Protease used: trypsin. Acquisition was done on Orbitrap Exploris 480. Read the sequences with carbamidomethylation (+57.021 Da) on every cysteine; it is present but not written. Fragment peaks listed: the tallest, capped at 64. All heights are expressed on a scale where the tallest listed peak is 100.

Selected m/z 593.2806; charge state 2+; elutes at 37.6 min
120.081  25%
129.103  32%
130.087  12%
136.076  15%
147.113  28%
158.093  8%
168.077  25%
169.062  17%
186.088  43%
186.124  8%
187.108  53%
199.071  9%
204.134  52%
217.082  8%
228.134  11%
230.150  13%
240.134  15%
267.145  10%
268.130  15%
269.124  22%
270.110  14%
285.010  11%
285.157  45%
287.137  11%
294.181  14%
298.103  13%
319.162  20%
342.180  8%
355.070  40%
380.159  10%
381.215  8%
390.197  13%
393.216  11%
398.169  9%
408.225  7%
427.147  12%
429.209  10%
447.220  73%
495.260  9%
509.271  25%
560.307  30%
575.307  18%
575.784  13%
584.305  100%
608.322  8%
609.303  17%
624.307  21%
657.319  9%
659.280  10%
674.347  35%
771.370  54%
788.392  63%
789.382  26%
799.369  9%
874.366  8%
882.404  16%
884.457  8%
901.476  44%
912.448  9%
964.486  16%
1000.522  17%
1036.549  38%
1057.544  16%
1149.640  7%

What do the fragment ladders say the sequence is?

Taking the precursor at m/z 593.2806 with its charge of 2+, we get a neutral mass of 1184.547 Da.

We read the y series from the C-terminus, starting from water plus a proton (19.018):
y1 147.113: +128.095 = K
y2 294.181: +147.068 = F
y3 408.225: +114.044 = N
y4 509.271: +101.046 = T
y5 624.307: +115.036 = D
y6 771.370: +147.063 = F
Last y ion to whole peptide (MH+): 414.18 = unidentified residues

For the b series, read from the N-terminus and start from a proton (1.007):
b2 186.088: +185.081 = tentatively A + N, or G + Q, order unknown
b3 287.137: +101.049 = T

Across the two ladders, b 287.137 to the complement of y 771.370: 128.05 = Q

That gives <185.081>TQFDTNFK; these steps do not settle the rest.

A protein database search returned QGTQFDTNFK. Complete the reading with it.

QG accounts for the 185.081 gap (calc. 185.080).
Total: 1184.546 Da calculated, 1184.547 Da from the precursor.

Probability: 0.99
Labelled peaks:
  771.370 y6
  186.088 b2
  129.103 y1-H2O
  147.113 y1
  120.081 immonium F
  168.077 b2-H2O
  509.271 y4
  269.124 b3-H2O
  624.307 y5
  169.062 b2-NH3
  882.404 y7-NH3
  270.110 b3-NH3
  294.181 y2
  130.087 y1-NH3
  287.137 b3
  659.280 b6-H2O
  398.169 b4-NH3
  874.366 b8-H2O
  158.093 a2
  408.225 y3
Looks chimeric with: QGVLNNIGADGK, 2+, precursor 593.31. Ions: y2 204.134, b3 285.157, y3 319.162, y4 390.197, y5 447.220, y6 560.307, y7 674.347, y8 788.392, y9 901.476